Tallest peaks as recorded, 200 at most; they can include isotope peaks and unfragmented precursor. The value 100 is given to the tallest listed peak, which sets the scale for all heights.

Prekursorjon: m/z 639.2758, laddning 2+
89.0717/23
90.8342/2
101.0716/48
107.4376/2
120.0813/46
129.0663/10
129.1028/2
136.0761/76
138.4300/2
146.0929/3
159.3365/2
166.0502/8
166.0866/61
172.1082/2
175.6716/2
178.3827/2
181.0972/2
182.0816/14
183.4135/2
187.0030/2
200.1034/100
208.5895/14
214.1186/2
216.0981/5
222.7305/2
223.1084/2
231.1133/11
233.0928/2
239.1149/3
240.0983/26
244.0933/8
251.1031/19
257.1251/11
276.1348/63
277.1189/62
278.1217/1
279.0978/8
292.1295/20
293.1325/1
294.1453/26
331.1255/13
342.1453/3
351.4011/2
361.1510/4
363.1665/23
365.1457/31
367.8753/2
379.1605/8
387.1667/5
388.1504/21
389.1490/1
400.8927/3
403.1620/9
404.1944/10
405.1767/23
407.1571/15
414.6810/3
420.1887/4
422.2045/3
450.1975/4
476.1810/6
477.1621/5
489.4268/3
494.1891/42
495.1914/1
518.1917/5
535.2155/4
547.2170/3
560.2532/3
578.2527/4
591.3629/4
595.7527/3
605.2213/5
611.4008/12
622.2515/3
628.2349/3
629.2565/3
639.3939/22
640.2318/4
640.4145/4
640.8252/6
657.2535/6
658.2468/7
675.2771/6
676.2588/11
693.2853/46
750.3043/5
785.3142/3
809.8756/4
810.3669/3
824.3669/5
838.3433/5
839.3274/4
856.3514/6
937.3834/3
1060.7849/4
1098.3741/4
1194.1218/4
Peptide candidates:
  AQYSQDYQQF: 99%
Mods: none; Formula: C57H76N14O20; Error: +0.8 ppm; Share of listed intensity explained: 69%; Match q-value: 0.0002; Protein: RNA-binding protein 5 (RBM5, P52756); Residues: 372-381; Organism: Homo sapiens; Precursor neutral mass: 1276.537 Da; Order not fixed by the main ion series: A1-Q2
Fragment assignments: 101.0716 [imm. Q] | 120.0813 [imm. F] | 136.0761 [imm. Y] | 166.0866 [y(1)] | 172.1082 [a(2)] | 200.1034 [b(2)] | 216.0981 [internal-SQ] | 223.1084 [internal-YS-28] | 233.0928 [internal-YS-18] | 244.0933 [internal-QD] | 251.1031 [internal-YS] | 257.1251 [internal-QQ] | 276.1348 [y(2)-18] | 277.1189 [y(2)-17] | 278.1217 [y(2)-17 13C] | 279.0978 [internal-DY] | 292.1295 [internal-QY] | 293.1325 [internal-QY 13C] | 294.1453 [y(2)] | 331.1255 [internal-SQD] | 361.1510 [internal-QYS-18] | 363.1665 [b(3)] | 379.1605 [internal-QYS] | 404.1944 [y(3)-18] | 405.1767 [y(3)-17] | 407.1571 [internal-QDY] | 420.1887 [internal-YQQ] | 422.2045 [y(3)] | 450.1975 [b(4)] | 494.1891 [internal-YSQD] | 495.1914 [internal-YSQD 13C] | 535.2155 [internal-QDYQ] | 560.2532 [b(5)-18] | 578.2527 [b(5)] | 675.2771 [b(6)-18] | 676.2588 [b(6)-17] | 693.2853 [b(6)] | 838.3433 [b(7)-18] | 839.3274 [b(7)-17] | 856.3514 [b(7)]

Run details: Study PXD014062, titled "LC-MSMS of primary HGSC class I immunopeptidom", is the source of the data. Species sampled: Homo sapiens. Experimental condition: material: ovarian tumor tissue; clinical group: high-grade serous ovarian carcinoma; extract: MHC class I immunoprecipitated peptides (W6/32). Enzyme field: none; sample not digested. MS used: Q Exactive HF.